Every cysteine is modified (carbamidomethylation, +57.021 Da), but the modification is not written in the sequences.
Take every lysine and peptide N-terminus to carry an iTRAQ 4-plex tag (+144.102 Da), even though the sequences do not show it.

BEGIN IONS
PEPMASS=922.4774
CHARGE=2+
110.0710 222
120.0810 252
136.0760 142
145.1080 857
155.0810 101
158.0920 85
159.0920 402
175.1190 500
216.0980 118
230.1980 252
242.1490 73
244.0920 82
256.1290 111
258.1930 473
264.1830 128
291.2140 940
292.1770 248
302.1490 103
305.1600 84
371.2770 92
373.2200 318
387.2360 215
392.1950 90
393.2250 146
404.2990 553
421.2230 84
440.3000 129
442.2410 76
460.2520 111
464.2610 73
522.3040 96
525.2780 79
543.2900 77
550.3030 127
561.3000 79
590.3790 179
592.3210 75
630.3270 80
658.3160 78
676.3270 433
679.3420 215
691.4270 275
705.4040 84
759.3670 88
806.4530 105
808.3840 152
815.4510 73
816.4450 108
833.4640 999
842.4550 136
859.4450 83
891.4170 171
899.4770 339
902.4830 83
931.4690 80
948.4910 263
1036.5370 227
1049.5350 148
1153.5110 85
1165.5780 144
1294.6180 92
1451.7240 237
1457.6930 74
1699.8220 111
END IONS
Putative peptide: LDSTDTNFDTWIK [fairly confident, 90%]
Elemental formula: C77[13C]6H126N18[15N]2O27; Theoretical neutral mass: 1842.9243 Da; Cleavages seen: 11 of 12; Protein match: Protein SGT1 homolog (Sugt1, Q9CX34); Residues: 108-120; Organism: Mus musculus; Order not fixed by the main ion series: T6-N7
What each peak is: 120.0810: imm. F, 145.1080: tag ion, 159.0920: imm. W, 216.0980: internal TN, 230.1980: a1, 258.1930: b1, 291.2140: y1, 373.2200: b2, 404.2990: y2, 442.2410: b3-H2O, 460.2520: b3, 525.2780: y7-H2O++, 543.2900: b4-H2O, 561.3000: b4, 590.3790: y3, 658.3160: b5-H2O, 676.3270: b5, 691.4270: y4, 759.3670: b6-H2O, 806.4530: y5, 891.4170: b7, 1153.5110: b9

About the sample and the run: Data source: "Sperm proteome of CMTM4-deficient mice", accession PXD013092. Sampled organism(s): Mus musculus. Experimental condition: material: sperm; itraq mix: Cmtm4 knockout and wild type. Enzymatic digestion was performed using trypsin. These spectra were measured on Q Exactive.